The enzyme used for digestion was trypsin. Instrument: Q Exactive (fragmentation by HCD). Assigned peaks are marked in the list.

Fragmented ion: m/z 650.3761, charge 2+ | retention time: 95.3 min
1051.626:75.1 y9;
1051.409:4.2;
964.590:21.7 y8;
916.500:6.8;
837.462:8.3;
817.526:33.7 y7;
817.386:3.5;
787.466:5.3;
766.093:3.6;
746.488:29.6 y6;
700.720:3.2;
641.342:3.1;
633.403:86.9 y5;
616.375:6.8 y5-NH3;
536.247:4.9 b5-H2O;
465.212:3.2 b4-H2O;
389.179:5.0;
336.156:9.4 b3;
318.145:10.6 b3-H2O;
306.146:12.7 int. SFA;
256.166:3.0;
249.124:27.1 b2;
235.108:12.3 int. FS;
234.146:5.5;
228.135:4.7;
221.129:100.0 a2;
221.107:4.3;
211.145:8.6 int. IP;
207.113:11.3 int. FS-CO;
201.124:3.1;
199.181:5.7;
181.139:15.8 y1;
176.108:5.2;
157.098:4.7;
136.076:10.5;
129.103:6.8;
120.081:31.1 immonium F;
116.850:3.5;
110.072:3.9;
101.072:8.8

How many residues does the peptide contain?
It has 11 residues.

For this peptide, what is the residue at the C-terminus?
It is arginine (R).

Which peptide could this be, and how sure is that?
TFSFAIPLIER[Label:13C(6)]
ID confidence: near certain, 99%
Other candidates: none in contention

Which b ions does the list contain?
b2 and b3.

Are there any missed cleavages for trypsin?
There are none.

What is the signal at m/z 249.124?
The peak at m/z 249.124 is assigned to b2, which represents the first 2 residues (TF), charge 1+.